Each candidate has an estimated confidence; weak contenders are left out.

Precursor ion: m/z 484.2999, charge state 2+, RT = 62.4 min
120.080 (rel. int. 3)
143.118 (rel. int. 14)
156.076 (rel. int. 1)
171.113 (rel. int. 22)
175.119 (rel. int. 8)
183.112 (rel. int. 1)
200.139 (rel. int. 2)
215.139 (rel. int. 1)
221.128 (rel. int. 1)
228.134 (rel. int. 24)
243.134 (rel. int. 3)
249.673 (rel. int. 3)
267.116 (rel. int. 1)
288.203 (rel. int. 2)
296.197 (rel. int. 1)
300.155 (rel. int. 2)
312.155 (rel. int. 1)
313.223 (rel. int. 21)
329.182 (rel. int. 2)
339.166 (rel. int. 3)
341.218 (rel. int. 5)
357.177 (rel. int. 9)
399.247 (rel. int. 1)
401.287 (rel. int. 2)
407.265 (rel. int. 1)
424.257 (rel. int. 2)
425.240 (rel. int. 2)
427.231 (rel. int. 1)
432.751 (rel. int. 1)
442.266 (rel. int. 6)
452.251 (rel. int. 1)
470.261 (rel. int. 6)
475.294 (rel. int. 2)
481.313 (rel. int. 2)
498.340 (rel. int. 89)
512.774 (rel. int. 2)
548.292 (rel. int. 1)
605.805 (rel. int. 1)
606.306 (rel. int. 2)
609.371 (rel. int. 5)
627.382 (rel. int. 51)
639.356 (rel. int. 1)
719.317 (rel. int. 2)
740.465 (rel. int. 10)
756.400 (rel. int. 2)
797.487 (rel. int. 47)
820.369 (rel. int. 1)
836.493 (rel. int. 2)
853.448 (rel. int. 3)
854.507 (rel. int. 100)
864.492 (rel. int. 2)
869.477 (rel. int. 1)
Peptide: LGGLEPLIR
Certainty: near certain, 99%
Modifications: none
Mass error: -1.0 ppm
Backbone bonds with an ion: 8 of 8
Order not shown by the fragments: none
Fragment assignments: 175.119 [y1]; 288.203 [y2]; 401.287 [y3]; 498.340 [y4]; 249.673 [y4^2+]; 627.382 [y5]; 740.465 [y6]; 797.487 [y7]; 399.247 [y7^2+]; 854.507 [y8]; 171.113 [b2]; 228.134 [b3]; 341.218 [b4]; 470.261 [b5]; 481.313 [y4-NH3]; 609.371 [y5-H2O]; 836.493 [y8-H2O]; 452.251 [b5-H2O]; 143.118 [a2]; 200.139 [a3]; 313.223 [a4]; 442.266 [a5]; 475.294 [prec-H2O^2+]; 215.139 [int(LE-CO)]; 243.134 [int(LE)]; 300.155 [int(GLE)]; 357.177 [int(GGLE)]

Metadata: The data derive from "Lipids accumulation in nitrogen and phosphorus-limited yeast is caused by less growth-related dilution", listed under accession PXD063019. Organisms in this study: Yarrowia lipolytica and Rhodotorula toruloides. Recorded for this sample: strain: IFO0880; material: cells; method: label-free data-dependent acquisition, Orbitrap Fusion Lumos. Proteins were cut into peptides with trypsin. Fragment ions were generated by HCD.